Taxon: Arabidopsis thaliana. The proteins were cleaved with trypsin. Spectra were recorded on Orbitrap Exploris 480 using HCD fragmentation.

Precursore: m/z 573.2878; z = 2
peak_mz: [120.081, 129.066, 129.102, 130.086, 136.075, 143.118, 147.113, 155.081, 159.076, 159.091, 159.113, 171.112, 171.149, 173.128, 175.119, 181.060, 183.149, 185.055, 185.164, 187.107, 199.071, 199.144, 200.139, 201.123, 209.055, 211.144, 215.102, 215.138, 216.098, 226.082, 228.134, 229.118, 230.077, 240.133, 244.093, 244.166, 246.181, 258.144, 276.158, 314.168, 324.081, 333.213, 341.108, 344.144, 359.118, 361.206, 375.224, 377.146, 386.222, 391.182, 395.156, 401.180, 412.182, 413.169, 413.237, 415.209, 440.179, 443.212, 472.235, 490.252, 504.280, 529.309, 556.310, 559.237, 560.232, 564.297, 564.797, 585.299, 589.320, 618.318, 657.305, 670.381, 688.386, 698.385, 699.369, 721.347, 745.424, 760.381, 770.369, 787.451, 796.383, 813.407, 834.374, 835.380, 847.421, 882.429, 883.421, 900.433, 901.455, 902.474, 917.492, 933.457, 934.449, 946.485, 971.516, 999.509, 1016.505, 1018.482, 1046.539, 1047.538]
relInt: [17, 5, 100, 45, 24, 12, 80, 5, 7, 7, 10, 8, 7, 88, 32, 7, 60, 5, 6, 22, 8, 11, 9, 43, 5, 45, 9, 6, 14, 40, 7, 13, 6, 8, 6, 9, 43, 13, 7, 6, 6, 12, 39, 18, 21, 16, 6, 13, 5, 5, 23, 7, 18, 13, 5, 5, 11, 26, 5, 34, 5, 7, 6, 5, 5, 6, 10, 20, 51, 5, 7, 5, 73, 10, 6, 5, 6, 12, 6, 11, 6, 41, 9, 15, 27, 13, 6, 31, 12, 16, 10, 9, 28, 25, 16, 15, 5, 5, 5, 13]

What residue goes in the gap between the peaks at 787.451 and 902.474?
The spacing comes out at 115.023. That corresponds to aspartate (D), residue mass 115.027.

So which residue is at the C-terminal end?
It is lysine (K).

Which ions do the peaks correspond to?
y1 = 147.113; y2 = 246.181; y3 = 361.206; y4 = 490.252; y5 = 589.320; y6 = 688.386; y7 = 787.451; y8 = 902.474; b2 = 244.093; b3 = 359.118; y1-H2O = 129.102; y1-NH3 = 130.086; y4-H2O = 472.235; y6-H2O = 670.381; y9-NH3 = 999.509; b2-H2O = 226.082; b3-H2O = 341.108; b4-H2O = 440.179; a2 = 216.098; int. DVV = 314.168; int. VED = 344.144; int. DVVV = 413.237; int. VVED = 443.212

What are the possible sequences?
ENDVVVEDVK, 0.99
Apparently also in the isolation window: REDLALDSVK, charge 2, m/z 573.31; its peaks: y3 = 333.213; b3 = 401.180; b5 = 585.299; b6 = 698.385; b7 = 813.407